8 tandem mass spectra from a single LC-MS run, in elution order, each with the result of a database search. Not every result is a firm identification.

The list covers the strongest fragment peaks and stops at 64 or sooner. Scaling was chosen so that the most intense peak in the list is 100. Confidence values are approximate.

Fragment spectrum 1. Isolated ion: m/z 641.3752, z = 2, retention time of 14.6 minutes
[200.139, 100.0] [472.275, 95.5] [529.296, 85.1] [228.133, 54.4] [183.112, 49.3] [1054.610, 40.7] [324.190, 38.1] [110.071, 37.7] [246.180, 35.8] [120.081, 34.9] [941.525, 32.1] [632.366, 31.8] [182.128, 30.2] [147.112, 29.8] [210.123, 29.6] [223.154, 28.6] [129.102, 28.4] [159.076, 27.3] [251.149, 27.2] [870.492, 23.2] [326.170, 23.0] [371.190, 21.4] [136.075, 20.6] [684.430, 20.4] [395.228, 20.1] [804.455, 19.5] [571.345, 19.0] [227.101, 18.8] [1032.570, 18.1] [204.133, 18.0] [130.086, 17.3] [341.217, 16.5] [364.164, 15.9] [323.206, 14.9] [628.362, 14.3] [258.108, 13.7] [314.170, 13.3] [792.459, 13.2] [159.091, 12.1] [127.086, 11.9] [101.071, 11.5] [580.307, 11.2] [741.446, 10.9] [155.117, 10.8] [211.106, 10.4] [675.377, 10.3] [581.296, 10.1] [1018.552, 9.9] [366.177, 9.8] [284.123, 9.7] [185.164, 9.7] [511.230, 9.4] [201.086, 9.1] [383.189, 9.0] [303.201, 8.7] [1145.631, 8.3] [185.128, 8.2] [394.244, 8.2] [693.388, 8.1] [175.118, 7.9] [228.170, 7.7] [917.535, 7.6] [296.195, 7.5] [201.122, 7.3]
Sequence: QVLAE[Carbamidomethyl]IVPEVK (moderate, 75%)
Fragment annotation:
101.071,a1
129.102,y1-H2O
130.086,y1-NH3
147.112,y1
185.128,internal LA
200.139,a2
210.123,b2-H2O
211.106,b2-NH3
227.101,internal PE
228.133,b2
228.170,y2-H2O
246.180,y2
258.108,internal AE[Carbamidomethyl]
323.206,b3-H2O
324.190,b3-NH3
326.170,internal VPE
341.217,b3
371.190,internal LAE[Carbamidomethyl]
394.244,b4-H2O
395.228,b4-NH3
472.275,y4
571.345,y5
580.307,b5-H2O
581.296,b5-NH3
632.366,p-H2O(2+)
684.430,y6
693.388,b6-H2O
792.459,b7-H2O
870.492,y7
941.525,y8
1018.552,b9-H2O
1054.610,y9

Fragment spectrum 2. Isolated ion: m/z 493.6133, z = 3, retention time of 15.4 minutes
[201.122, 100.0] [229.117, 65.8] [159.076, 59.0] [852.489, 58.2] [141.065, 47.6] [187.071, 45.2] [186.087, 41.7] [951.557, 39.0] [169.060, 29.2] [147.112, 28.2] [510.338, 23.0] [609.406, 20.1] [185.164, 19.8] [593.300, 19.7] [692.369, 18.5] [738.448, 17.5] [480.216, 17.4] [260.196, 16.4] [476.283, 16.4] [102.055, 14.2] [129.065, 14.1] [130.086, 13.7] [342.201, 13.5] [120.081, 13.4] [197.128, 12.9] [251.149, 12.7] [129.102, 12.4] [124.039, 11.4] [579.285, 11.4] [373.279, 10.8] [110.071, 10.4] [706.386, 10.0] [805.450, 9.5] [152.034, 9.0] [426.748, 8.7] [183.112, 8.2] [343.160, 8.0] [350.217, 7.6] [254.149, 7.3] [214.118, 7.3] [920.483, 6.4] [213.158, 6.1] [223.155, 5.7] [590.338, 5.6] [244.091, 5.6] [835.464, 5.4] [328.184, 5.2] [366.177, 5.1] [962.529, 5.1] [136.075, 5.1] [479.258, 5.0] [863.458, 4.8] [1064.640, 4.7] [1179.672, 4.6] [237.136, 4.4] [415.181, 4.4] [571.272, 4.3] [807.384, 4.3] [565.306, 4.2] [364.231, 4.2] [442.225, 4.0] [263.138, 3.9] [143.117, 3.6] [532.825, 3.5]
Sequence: GQ[Deamidated]IDIVNEVHIIK (moderate, 80%); alternatively GQIDIVNEVHIIK selected as M+1 (very weak, 5%)
Fragment annotation (top candidate):
102.055,imm(E)
110.071,imm(H)
129.102,y1-H2O
130.086,y1-NH3
147.112,y1
159.076,a2
169.060,b2-H2O
185.164,internal IV-CO
187.071,b2
201.122,internal ID-CO
213.158,internal IV
214.118,internal VN
223.155,internal HI-CO
229.117,internal ID
237.136,internal VH
244.091,internal NE
251.149,internal HI
260.196,y2
328.184,internal DIV
342.201,internal IDI
343.160,internal VNE
350.217,internal VHI
364.231,internal HII
366.177,internal EVH
373.279,y3
415.181,b4
426.748,y7(2+)
442.225,internal DIVN
476.283,y8(2+)
479.258,internal EVHI
480.216,internal NEVH
510.338,y4
532.825,y9(2+)
590.338,y10(2+)
609.406,y5
738.448,y6
835.464,y7-NH3
852.489,y7
951.557,y8
1064.640,y9
1179.672,y10

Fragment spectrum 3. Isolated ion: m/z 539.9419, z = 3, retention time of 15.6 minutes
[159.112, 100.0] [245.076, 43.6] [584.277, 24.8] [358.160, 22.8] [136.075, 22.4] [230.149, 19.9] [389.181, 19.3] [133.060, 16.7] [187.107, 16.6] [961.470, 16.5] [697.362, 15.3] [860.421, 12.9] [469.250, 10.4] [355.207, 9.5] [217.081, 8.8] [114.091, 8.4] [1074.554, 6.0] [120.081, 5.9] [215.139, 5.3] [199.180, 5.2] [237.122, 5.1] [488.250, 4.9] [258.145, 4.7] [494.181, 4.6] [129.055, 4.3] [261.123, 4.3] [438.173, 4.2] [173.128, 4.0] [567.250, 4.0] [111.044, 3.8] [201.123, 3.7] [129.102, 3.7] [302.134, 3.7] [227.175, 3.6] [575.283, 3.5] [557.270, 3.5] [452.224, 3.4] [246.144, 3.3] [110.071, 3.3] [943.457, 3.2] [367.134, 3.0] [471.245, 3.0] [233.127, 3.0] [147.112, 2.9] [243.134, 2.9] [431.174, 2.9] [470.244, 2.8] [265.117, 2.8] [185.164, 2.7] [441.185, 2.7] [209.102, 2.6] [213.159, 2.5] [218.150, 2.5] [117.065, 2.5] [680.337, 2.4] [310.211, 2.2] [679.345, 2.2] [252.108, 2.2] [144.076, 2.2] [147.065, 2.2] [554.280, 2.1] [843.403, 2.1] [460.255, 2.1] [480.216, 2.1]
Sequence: SVDELLTYIN[Deamidated]NHAK (strong, 90%); alternatively SVDELLTYINN[Deamidated]HAK (very weak, 10%)
Fragment annotation (top candidate):
110.071,imm(H)
129.102,y1-H2O
136.075,imm(Y)
147.112,y1
159.112,a2
187.107,b2
199.180,internal LL-CO
201.123,y2-NH3
209.102,internal HA
215.139,internal LT
217.081,internal DE-CO
218.150,y2
227.175,internal LL
237.122,internal TY-CO
243.134,internal EL
245.076,internal DE
252.108,internal NH
265.117,internal TY
302.134,b3
355.207,y3
358.160,internal DEL
367.134,internal N[Deamidated]NH
431.174,b4
438.173,internal N[Deamidated]NHA
452.224,y4-NH3
469.250,y4
471.245,internal DELL
480.216,internal IN[Deamidated]NH
567.250,y5-NH3
584.277,y5
680.337,y6-NH3
697.362,y6
843.403,y7-NH3
860.421,y7
943.457,y8-H2O
961.470,y8
1074.554,y9

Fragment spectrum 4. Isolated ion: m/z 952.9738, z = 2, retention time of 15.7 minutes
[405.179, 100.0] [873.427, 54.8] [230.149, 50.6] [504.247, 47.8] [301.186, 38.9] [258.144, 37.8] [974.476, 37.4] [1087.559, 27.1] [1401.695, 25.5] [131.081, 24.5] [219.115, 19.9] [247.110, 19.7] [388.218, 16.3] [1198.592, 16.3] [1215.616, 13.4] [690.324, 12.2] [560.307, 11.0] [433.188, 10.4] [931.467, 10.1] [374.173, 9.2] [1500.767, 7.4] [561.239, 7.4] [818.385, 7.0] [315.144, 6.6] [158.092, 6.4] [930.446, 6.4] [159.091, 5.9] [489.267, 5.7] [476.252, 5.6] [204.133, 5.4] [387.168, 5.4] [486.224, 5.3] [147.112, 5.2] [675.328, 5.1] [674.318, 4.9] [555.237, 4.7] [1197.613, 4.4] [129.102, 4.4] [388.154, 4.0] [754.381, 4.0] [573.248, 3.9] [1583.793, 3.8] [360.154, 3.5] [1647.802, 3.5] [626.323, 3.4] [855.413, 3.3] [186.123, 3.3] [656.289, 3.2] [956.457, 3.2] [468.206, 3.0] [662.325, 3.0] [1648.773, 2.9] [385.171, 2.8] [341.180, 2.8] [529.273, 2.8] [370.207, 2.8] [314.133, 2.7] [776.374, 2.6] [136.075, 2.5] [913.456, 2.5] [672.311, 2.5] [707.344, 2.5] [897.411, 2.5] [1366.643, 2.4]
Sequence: [Carbamidomethyl]-TVM[Oxidation]VWQLTPTDATSPGK (moderate, 70%)
Fragment annotation:
129.102,y1-H2O
131.081,a1
147.112,y1
159.091,imm(W)
186.123,y2-H2O
204.133,y2
219.115,internal VM[Oxidation]-CO
230.149,a2
247.110,internal VM[Oxidation]
258.144,b2
301.186,y3
314.133,internal PTD
315.144,internal WQ
341.180,b3-CH4SO
370.207,y4-H2O
385.171,internal PTDA
387.168,b3-H2O
388.218,y4
405.179,b3
433.188,internal M[Oxidation]VW
476.252,a4
489.267,y5
504.247,b4
529.273,internal WQLT
560.307,y6
573.248,internal PTDATS
626.323,b5-CH4SO
672.311,b5-H2O
675.328,y7
690.324,b5
754.381,b6-CH4SO
776.374,y8
818.385,b6
855.413,y9-H2O
873.427,y9
913.456,b7-H2O
931.467,b7
956.457,y10-H2O
974.476,y10
1087.559,y11
1197.613,y12-H2O
1198.592,y12-NH3
1215.616,y12
1401.695,y13
1500.767,y14
1583.793,y15-CH4SO
1647.802,y15

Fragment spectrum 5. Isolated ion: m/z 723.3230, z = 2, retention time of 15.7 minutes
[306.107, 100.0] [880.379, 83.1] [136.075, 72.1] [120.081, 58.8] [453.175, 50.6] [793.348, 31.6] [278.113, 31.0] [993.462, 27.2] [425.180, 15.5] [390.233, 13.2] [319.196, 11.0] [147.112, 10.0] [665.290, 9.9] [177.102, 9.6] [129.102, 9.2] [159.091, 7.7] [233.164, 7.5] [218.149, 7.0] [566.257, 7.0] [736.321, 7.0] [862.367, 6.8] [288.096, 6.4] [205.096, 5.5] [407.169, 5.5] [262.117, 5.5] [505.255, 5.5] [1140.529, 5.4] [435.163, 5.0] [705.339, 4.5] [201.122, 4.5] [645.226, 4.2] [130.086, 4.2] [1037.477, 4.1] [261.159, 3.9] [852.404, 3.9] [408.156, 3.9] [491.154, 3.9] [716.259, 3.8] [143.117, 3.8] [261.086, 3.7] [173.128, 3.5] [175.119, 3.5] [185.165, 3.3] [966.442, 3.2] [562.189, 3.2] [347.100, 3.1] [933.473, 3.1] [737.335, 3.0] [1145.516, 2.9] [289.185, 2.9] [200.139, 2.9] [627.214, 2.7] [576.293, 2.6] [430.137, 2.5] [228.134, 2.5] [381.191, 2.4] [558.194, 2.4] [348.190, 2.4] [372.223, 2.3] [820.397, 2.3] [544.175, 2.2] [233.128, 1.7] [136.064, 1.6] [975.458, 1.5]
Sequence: [Formyl]-NYFISGAC[Carbamidomethyl]DATAK (strong, 90%)
Fragment annotation:
120.081,imm(F)
129.102,y1-H2O
130.086,y1-NH3
136.075,imm(Y)
147.112,y1
200.139,y2-H2O
201.122,y2-NH3
218.149,y2
233.164,internal FI-CO
261.159,internal FI
278.113,a2
288.096,b2-H2O
306.107,b2
319.196,y3
347.100,internal AC[Carbamidomethyl]D
348.190,internal FIS
372.223,y4-H2O
390.233,y4
425.180,a3
435.163,b3-H2O
453.175,b3
505.255,y5
566.257,b4
665.290,y6
736.321,y7
793.348,y8
862.367,y9-H2O
880.379,y9
975.458,y10-H2O
993.462,y10
1140.529,y11

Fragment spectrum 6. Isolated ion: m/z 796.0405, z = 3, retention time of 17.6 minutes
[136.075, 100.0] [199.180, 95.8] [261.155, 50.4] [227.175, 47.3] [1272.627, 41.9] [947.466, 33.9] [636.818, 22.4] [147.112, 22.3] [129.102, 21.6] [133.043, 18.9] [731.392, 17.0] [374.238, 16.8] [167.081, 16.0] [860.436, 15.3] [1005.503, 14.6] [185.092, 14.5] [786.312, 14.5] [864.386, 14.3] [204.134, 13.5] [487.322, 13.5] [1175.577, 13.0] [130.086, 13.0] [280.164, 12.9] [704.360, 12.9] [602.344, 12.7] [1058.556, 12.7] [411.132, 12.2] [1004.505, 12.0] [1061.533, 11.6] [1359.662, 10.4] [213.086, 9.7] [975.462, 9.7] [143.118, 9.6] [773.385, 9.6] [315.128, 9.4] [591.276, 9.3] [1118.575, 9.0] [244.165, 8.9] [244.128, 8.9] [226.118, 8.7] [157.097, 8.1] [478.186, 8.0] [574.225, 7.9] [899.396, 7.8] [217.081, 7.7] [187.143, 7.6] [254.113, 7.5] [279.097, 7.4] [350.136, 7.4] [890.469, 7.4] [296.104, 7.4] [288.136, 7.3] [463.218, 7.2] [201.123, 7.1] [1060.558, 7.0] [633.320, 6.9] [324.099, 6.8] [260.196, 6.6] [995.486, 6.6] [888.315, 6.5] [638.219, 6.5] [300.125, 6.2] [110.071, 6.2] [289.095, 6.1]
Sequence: IIYDAGAC[Carbamidomethyl]YSPS[Formyl]ISEEDLINK (strong, 85%)
Fragment annotation:
129.102,y1-H2O
130.086,y1-NH3
133.043,imm(C(cam))
136.075,imm(Y)
147.112,y1
157.097,internal SP-CO
167.081,internal SP-H2O
185.092,internal SP
199.180,a2
201.123,internal IS
213.086,internal PS[Formyl]
217.081,internal SE
227.175,b2
244.128,y2-NH3
244.165,y4(2+)
261.155,y2
279.097,internal YD
289.095,internal GAC[Carbamidomethyl]
296.104,internal C[Carbamidomethyl]Y-CO
315.128,internal DAGA
324.099,internal C[Carbamidomethyl]Y
350.136,internal YDA
374.238,y3
411.132,internal C[Carbamidomethyl]YS
463.218,internal IYDA
487.322,y4
602.344,y5
633.320,b6
636.818,y11(2+)
704.360,b7
731.392,y6
860.436,y7
864.386,b8
947.466,y8
1060.558,y9
1175.577,y10
1272.627,y11
1359.662,y12

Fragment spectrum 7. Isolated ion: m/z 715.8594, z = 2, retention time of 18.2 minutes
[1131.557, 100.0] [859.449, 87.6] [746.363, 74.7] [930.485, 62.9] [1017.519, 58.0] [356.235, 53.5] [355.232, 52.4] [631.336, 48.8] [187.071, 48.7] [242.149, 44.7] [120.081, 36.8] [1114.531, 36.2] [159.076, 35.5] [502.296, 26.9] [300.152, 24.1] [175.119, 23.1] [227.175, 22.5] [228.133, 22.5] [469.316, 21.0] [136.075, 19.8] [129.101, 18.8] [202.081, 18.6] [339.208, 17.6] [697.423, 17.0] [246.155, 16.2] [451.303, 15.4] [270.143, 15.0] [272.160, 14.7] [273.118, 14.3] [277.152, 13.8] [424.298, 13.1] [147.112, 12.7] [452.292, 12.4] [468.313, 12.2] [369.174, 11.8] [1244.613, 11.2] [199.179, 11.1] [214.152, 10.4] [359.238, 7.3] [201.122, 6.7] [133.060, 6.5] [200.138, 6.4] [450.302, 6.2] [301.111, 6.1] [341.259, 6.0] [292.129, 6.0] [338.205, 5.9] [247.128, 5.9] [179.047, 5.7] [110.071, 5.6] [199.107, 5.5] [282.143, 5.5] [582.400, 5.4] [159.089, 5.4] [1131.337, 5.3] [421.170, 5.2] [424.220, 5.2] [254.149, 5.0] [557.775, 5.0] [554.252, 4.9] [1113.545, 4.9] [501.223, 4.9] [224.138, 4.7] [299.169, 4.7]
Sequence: DAINSALDEE[Methyl]LAR (strong, 85%)
Fragment annotation:
159.076,a2
175.119,y1
187.071,b2
200.138,internal IN-CO
202.081,internal NS
228.133,internal IN
246.155,y2
272.160,a3
273.118,internal NSA
282.143,b3-H2O
299.169,internal AIN
300.152,b3
359.238,y3
501.223,b5
502.296,y4
554.252,b6-H2O
557.775,y10-NH3(2+)
631.336,y5
746.363,y6
859.449,y7
930.485,y8
1017.519,y9
1113.545,y10-H2O
1114.531,y10-NH3
1131.557,y10

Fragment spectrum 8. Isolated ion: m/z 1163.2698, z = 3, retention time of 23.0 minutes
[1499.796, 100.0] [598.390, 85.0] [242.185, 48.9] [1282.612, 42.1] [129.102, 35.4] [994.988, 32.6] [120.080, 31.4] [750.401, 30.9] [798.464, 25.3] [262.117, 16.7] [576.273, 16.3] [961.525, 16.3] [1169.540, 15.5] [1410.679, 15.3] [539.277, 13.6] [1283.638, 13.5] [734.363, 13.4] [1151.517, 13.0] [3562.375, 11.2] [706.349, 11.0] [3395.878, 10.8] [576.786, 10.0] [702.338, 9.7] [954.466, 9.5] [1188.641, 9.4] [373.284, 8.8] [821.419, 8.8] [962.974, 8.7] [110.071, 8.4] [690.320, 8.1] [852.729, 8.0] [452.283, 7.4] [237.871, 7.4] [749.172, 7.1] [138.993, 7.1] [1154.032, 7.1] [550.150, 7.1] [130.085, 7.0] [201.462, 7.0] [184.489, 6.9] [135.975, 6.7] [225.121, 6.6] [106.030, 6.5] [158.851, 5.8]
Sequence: VITM[Oxidation]DLH[Carbamidomethyl]ASQIQGFFNIPVDNLYAEPQIIK (very weak, 30%)
Fragment annotation:
110.071,imm(H)
120.080,imm(F)
129.102,y1-H2O
130.085,y1-NH3
242.185,y2-H2O
262.117,internal FN
373.284,y3
452.283,internal PQII
539.277,internal PVDNL
576.273,b5
598.390,y5
702.338,internal PVDNLY
734.363,b13(2+)
750.401,y13(2+)
798.464,y7
954.466,b8
961.525,y8
994.988,b17(2+)
1151.517,b10-H2O
1169.540,b10
1188.641,y10
1282.612,b11
1410.679,b12
1499.796,y13

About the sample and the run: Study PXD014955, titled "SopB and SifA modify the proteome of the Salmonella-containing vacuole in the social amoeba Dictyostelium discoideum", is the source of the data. Species in the dataset: Dictyostelium discoideum and Salmonella enterica subsp. enterica serovar Typhimurium str. 14028S. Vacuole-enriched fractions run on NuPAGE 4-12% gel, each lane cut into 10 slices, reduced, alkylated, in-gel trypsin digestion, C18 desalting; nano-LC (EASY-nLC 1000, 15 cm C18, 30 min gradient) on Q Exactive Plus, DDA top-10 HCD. Enzyme used for proteolysis: trypsin. The fragmentation method was HCD.